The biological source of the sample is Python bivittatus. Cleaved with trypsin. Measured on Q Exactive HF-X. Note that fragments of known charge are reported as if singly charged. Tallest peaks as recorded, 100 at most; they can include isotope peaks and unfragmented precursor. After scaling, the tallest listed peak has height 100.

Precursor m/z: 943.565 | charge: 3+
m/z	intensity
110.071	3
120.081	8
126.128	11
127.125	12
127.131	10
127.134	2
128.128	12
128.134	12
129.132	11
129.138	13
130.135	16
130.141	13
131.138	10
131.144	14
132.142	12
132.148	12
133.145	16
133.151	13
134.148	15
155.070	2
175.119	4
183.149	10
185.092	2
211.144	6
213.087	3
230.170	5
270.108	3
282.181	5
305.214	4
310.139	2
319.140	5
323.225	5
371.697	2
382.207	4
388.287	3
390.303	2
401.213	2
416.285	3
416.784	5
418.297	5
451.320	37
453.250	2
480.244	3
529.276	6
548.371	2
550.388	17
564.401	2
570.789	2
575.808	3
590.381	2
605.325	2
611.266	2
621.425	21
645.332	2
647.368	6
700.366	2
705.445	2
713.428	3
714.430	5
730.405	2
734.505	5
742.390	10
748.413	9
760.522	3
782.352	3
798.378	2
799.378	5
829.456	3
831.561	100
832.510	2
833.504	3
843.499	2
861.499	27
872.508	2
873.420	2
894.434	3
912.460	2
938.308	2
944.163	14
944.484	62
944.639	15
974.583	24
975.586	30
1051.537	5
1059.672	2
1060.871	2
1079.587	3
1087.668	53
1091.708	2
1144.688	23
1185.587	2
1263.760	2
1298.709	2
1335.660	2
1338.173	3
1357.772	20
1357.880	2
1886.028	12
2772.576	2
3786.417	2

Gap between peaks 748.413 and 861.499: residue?
The step is 113.086; leucine or isoleucine (L/I) has residue mass 113.084 and matches it.

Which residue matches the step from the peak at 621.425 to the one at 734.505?
Difference 113.080, in line with leucine or isoleucine (L/I) (residue mass 113.084).

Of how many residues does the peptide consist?
The peptide is 21 residues long.

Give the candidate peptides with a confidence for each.
[TMTpro]-LNDTLLLGPDPLGNFLPIAVK[TMTpro] (99%)

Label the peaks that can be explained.
120.081 imm(F); 126.128 reporter ion; 127.125 reporter ion; 127.131 reporter ion; 127.134 reporter ion; 128.128 reporter ion; 128.134 reporter ion; 129.132 reporter ion; 129.138 reporter ion; 130.135 reporter ion; 130.141 reporter ion; 131.138 reporter ion; 131.144 reporter ion; 132.142 reporter ion; 132.148 reporter ion; 133.145 reporter ion; 133.151 reporter ion; 134.148 reporter ion; 183.149 internal-PL-CO; 185.092 internal-PD-CO; 211.144 internal-PL; 213.087 internal-PD; 270.108 internal-GPD; 282.181 internal-PIA; 305.214 tag ion; 310.139 internal-PDP; 319.140 internal-GNF; 382.207 internal-PLGN; 390.303 a1; 416.285 y5 2+; 418.297 b1; 451.320 y1; 480.244 internal-PDPLG; 529.276 internal-PLGNF; 550.388 y2; 621.425 y3; 647.368 b3; 730.405 b4-H2O; 734.505 y4; 748.413 b4; 831.561 y5; 833.504 a5; 861.499 b5; 974.583 b6; 975.586 y16-H2O 2+; 1059.672 a7; 1087.668 b7; 1091.708 y7; 1144.688 b8

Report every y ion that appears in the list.
y1, y2, y3, y4, y5 and y7.

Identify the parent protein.
GTP-binding protein 1 (GTPBP1, A0A9F2WKM7), residues 434 to 454.

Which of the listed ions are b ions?
b1, b3, b4, b5, b6, b7 and b8.

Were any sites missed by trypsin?
Zero.